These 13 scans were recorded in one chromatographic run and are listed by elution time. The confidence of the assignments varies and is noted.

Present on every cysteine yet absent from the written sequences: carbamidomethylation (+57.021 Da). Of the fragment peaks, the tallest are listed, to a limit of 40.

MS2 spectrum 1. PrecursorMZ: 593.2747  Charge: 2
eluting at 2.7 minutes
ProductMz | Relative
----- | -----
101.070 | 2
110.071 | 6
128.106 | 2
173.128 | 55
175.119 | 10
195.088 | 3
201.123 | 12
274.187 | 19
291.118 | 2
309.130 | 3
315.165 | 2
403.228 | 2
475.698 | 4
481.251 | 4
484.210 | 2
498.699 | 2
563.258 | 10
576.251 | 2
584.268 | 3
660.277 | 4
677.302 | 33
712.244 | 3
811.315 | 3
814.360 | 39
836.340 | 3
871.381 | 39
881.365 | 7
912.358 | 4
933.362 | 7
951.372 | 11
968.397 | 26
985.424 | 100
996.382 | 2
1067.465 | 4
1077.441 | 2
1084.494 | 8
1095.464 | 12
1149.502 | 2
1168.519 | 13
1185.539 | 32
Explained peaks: nothing assigned
Putative peptide: unidentified

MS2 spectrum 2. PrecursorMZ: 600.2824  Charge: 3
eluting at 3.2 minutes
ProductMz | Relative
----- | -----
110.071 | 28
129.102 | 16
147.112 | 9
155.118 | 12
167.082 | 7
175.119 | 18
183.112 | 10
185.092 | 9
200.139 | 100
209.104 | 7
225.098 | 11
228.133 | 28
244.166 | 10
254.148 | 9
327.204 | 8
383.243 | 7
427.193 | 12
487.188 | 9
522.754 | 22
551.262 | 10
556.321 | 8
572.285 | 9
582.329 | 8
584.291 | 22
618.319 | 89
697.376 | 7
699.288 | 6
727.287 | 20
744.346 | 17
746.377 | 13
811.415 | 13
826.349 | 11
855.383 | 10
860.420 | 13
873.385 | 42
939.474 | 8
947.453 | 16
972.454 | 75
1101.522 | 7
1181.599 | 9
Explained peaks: nothing assigned
Putative peptide: unassigned

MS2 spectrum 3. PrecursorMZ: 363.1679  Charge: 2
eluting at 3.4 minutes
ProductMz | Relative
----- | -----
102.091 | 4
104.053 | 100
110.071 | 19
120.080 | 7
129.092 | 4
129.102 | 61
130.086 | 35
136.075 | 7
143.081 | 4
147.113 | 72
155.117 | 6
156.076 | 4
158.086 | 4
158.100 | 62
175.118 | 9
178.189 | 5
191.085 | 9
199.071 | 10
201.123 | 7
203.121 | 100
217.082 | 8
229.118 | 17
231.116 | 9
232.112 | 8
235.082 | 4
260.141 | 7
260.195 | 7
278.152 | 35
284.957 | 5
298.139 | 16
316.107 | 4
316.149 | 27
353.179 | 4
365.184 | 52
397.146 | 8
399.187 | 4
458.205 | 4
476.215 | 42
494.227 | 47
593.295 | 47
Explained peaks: nothing assigned
Putative peptide: unknown

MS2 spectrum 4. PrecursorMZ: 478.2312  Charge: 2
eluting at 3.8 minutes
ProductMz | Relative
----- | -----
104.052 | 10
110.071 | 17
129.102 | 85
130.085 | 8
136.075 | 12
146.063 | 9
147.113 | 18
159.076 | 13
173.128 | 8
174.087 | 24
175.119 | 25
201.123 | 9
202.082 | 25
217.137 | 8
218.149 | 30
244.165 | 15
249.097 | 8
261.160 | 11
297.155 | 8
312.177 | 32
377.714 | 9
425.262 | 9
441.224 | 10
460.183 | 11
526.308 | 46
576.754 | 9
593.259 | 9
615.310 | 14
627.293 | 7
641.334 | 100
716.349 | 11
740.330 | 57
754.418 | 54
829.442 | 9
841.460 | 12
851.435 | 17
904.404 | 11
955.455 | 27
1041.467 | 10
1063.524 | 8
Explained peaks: nothing assigned
Putative peptide: no reliable match

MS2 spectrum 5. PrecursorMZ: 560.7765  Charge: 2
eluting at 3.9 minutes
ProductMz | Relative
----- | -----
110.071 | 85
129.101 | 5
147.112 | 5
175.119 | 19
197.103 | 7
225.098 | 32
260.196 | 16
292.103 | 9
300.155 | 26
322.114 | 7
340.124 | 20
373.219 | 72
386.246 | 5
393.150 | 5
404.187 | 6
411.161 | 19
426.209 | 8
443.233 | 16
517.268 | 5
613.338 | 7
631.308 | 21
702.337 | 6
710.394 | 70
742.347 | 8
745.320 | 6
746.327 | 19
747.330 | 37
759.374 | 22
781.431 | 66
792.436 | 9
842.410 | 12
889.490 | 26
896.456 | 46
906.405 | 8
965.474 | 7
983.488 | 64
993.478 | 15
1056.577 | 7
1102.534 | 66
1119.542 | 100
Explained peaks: 110.071 (imm. H); 175.119 (y1); 197.103 (a2); 225.098 (b2); 322.114 (b3-H2O); 340.124 (b3); 393.150 (b4-H2O); 411.161 (b4); 426.209 (y4-NH3); 443.233 (y4); 613.338 (y6); 710.394 (y7); 781.431 (y8); 896.456 (y9); 965.474 (y10-H2O); 983.488 (y10)
Putative peptide: HSDAPGLPNGR
Confidence: 0.99
Calculated mass: 1119.5421 Da | Share of listed intensity explained: 48%

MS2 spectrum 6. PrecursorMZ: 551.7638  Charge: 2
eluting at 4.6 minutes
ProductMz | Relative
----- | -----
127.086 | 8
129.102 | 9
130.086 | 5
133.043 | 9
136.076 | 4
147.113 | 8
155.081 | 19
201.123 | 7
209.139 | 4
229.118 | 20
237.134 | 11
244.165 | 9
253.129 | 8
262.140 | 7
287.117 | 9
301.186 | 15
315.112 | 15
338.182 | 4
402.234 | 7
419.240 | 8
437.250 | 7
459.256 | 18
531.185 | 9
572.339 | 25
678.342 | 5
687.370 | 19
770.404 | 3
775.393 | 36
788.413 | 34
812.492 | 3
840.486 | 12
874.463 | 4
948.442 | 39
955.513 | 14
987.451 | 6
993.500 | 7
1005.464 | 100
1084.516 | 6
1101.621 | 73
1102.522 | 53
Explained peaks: nothing assigned
Putative peptide: no reliable match

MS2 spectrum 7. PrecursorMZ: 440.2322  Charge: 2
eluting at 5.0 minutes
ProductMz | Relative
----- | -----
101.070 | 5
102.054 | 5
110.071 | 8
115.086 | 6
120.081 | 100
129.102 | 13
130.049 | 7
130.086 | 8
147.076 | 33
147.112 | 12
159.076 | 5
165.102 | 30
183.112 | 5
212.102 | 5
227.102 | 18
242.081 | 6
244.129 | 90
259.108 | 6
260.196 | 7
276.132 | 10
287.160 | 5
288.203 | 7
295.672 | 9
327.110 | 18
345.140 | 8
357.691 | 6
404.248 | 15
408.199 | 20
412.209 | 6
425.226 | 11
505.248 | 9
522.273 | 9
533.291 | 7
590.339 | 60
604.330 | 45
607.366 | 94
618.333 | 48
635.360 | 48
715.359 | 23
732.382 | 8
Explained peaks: 101.070 (imm. Q); 102.054 (imm. E); 120.081 (imm. F); 129.102 (y1-H2O); 130.086 (y1-NH3); 147.112 (y1); 259.108 (b2-NH3); 260.196 (y2); 276.132 (b2); 345.140 (int AEGS); 357.691 (y7-H2O++); 404.248 (y4); 533.291 (y5); 604.330 (y6); 715.359 (y7-NH3); 732.382 (y7)
Putative peptide: FQAEGSLK
Confidence: 0.98
Calculated mass: 878.4498 Da | Share of listed intensity explained: 33%

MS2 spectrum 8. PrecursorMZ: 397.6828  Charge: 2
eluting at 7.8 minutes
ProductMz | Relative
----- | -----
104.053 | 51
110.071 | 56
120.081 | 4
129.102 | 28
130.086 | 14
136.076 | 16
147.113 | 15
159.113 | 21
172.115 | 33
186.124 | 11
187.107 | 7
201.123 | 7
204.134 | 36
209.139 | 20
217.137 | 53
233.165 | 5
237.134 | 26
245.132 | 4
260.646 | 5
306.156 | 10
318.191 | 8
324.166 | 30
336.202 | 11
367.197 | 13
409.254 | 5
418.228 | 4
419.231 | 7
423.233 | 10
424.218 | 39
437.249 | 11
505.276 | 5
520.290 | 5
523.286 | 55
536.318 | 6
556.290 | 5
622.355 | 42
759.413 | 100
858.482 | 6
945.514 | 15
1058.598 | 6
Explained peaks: nothing assigned
Putative peptide: no confident match

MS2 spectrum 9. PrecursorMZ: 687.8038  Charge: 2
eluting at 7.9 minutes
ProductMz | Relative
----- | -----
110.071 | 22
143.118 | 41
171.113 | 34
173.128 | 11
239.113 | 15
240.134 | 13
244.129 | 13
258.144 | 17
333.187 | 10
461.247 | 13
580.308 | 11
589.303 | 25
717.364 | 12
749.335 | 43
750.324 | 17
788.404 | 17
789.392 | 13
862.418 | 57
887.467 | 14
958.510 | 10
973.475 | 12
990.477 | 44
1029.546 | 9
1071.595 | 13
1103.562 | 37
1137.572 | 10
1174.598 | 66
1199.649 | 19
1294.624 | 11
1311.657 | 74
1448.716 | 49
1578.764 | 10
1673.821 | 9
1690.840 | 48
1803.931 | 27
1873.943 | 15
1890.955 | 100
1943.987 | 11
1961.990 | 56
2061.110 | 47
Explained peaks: nothing assigned
Putative peptide: CADGFYGDAVTAK
Confidence: 0.55
Close rivals: other, 0.45

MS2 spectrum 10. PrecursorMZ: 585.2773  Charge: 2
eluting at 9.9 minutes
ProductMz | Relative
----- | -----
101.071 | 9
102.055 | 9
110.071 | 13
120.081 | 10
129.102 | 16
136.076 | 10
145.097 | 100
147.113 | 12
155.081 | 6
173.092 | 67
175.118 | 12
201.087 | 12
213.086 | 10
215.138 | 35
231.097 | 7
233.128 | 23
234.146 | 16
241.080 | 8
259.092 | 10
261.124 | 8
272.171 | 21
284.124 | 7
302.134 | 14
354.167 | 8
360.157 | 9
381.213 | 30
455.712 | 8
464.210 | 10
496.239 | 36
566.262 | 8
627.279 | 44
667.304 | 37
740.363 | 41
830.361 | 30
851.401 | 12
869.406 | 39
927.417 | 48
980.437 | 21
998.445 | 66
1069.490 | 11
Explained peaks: nothing assigned
Putative peptide: unidentified

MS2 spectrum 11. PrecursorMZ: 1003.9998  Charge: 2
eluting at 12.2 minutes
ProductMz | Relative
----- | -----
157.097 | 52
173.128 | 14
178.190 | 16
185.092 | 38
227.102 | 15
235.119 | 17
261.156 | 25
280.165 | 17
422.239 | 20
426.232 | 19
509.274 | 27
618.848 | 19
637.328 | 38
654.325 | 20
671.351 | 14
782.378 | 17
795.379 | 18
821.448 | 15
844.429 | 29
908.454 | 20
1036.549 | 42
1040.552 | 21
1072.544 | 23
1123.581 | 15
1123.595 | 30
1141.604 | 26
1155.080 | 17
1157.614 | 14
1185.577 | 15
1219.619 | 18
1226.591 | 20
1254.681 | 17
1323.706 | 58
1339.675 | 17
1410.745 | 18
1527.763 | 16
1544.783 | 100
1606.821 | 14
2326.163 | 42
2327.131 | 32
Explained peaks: nothing assigned
Putative peptide: unassigned

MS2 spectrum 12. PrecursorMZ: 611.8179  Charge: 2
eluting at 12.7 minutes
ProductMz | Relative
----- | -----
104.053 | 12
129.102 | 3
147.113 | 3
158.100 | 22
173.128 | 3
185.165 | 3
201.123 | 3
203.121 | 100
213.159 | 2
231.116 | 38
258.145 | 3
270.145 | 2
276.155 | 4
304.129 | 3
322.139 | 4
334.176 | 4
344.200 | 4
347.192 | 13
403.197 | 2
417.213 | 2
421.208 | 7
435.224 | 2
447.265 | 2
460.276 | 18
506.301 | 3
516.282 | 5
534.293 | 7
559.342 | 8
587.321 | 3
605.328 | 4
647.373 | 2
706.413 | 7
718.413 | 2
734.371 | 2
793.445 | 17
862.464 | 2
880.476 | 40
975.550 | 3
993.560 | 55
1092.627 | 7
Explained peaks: nothing assigned
Putative peptide: unassigned

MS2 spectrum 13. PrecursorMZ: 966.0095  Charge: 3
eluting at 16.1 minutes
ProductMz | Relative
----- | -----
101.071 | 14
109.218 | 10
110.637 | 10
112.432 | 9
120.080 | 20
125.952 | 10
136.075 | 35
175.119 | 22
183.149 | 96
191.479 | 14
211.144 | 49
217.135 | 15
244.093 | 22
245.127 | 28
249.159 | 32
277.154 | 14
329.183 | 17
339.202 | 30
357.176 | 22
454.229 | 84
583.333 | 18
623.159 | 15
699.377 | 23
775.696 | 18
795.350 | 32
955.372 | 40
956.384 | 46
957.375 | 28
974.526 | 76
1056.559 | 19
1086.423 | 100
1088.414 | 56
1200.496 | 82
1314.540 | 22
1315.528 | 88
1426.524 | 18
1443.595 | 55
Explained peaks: nothing assigned
Putative peptide: no peptide assigned

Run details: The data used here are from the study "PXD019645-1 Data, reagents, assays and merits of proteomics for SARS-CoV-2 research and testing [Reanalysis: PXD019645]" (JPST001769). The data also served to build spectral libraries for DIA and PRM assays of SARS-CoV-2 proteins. Cell line proteomes, likely fractionated for deep coverage and in part stable isotope labelled; LC-MS/MS on Orbitrap Fusion Lumos; reprocessed with MaxQuant. The digestion used trypsin. The mass spectrometer used for acquisition was Orbitrap Fusion Lumos.